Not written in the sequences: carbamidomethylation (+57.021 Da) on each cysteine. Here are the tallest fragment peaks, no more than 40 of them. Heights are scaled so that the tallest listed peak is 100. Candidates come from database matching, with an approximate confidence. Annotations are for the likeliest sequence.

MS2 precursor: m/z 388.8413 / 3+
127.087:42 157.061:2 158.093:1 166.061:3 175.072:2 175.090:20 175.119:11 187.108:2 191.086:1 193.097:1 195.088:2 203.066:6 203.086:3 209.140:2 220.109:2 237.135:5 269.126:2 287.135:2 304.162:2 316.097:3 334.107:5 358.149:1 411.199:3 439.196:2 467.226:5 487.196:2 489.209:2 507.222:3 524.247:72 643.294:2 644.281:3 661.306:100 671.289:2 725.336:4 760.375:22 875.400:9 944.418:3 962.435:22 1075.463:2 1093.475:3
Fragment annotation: 175.12 -> y1 +R; 304.16 -> y2 +E; 467.23 -> y3 +Y; 524.25 -> y4 +G; 661.31 -> y5 +H; 760.38 -> y6 +V; 875.40 -> y7 +D; 962.44 -> y8 +S; 1093.48 -> y9 +M; 203.09 -> b2 +AM; 158.09 -> y1-NH3; 287.14 -> y2-NH3; 507.22 -> y4-NH3; 643.29 -> y5-H2O; 644.28 -> y5-NH3; 944.42 -> y8-H2O; 1075.46 -> y9-H2O; 175.09 -> a2; 175.07 -> int(SD-CO); 195.09 -> int(HG); 203.07 -> int(SD); 209.14 -> int(VH-CO); 237.14 -> int(VH); 316.10 -> int(MSD-H2O); 334.11 -> int(MSD); 358.15 -> int(HGY); 439.20 -> int(SDVH); 487.20 -> int(HGYE)
Proposed peptide: AMSDVHGYER
P(correct): 99%
Modifications: none
Molecular formula: C48H73N15O17S
Calculated monoisotopic mass: 1163.5030 Da
Precursor error: -0.8 ppm
Intensity explained: 83%
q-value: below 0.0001

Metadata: Organisms in this study: Spodoptera frugiperda and Trichoplusia ni. Conditions of this sample: strain: High Five; material: cells; extract: tryptic peptides, high pH reversed-phase prefractionated; method: MaxQuant Andromeda peak list, HCD FTMS. The sample was digested using trypsin. Charge deconvolution was applied to those fragments whose charge was readable.